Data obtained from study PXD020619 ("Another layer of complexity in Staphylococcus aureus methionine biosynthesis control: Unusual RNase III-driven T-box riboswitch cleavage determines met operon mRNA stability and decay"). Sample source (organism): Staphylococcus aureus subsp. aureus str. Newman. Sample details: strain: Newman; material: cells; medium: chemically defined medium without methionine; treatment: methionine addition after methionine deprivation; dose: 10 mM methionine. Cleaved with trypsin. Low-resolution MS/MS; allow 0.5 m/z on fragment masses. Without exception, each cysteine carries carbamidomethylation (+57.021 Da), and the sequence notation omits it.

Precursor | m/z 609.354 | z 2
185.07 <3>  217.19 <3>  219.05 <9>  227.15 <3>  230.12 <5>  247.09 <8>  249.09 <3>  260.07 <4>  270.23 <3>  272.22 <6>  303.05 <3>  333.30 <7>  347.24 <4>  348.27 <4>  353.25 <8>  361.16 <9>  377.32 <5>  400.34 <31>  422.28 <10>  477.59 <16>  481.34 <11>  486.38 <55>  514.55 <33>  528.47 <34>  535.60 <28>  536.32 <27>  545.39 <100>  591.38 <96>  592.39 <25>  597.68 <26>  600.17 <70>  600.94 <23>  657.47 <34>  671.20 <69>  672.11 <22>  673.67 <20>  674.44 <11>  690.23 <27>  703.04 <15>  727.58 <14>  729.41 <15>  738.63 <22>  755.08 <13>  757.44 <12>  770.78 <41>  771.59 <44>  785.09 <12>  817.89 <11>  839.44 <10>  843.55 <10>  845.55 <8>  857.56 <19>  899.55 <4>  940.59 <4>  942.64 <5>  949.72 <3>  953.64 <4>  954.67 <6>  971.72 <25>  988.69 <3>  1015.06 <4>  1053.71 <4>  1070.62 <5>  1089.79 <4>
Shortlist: {"FVNSLEKPRK": 0.99}
Chemical formula: C55H92N16O15 | Calculated mass: 1216.6928 Da | Intensity explained: 30% | Cleavages seen: 7 of 9 | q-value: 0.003 | Protein: 6-phosphogluconate dehydrogenase, decarboxylating (gnd, Q931R3) | Position in protein: 59-68 | Specificity: one end was not made by the enzyme
Labelled peaks:
247.09  b2+
333.30  a3+
361.16  b3+
400.34  y3+
486.38  y8++
528.47  y4+
600.17  precursor-H2O++
657.47  y5+
770.78  y6+
857.56  y7+
953.64  y8-H2O+
954.67  y8-NH3+
971.72  y8+
1070.62  y9+